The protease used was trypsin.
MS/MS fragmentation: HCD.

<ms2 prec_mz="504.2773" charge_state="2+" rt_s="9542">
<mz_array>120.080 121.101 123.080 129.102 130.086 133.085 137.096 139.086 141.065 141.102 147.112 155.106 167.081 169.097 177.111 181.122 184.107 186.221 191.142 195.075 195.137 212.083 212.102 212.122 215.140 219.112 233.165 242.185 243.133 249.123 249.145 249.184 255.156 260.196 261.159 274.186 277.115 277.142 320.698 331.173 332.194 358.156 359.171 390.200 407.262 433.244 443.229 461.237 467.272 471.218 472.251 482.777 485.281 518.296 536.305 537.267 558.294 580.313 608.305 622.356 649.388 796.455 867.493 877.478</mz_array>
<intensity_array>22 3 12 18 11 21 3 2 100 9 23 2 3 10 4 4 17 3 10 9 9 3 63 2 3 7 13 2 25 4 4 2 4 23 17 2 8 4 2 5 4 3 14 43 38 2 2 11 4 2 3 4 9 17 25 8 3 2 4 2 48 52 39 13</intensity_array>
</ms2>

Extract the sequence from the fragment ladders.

Precursor m/z 504.2773 at 2+ works out to 1006.540 Da neutral mass.

Reading from the C-terminal end, the y series starts at water plus a proton (19.018):
y1 147.112: +128.094 = K
y2 260.196: +113.084 = L/I
y3 407.262: +147.066 = F
y4 536.305: +129.043 = E
y5 649.388: +113.083 = L/I
y6 796.455: +147.067 = F
y7 867.493: +71.038 = A
Intact peptide (MH+) less the final y ion: 140.05 = P with the terminal +43.01

b ladder (N-terminus first), start = proton (1.007):
b1 141.065: +140.058 = P with the terminal +43.01
b2 212.102: +71.037 = A
b3 359.171: +147.069 = F
b4 472.251: +113.080 = L/I

The matched sequence, [Carbamyl]-PAFLEFLK, has a theoretical mass of 1006.549 Da. The steps do not tell L from I, so the letters chosen there are not shown by the ladders.

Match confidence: 0.99
Peak assignments:
| m/z | ion |
|---|---|
| 120.080 | Imm-F |
| 129.102 | y1-H2O+ |
| 130.086 | y1-NH3+ |
| 141.065 | b1+ |
| 147.112 | y1+ |
| 184.107 | a2+ |
| 212.102 | b2+ |
| 215.140 | LE-CO internal |
| 219.112 | AF internal |
| 233.165 | FL-CO internal |
| 242.185 | y2-H2O+ |
| 243.133 | LE internal |
| 249.123 | EF-CO internal |
| 260.196 | y2+ |
| 261.159 | FL internal |
| 277.115 | EF internal |
| 331.173 | a3+ |
| 332.194 | AFL internal |
| 359.171 | b3+ |
| 390.200 | FLE internal |
| 407.262 | y3+ |
| 461.237 | AFLE internal |
| 472.251 | b4+ |
| 518.296 | y4-H2O+ |
| 536.305 | y4+ |
| 537.267 | FLEF internal |
| 649.388 | y5+ |
| 796.455 | y6+ |
| 867.493 | y7+ |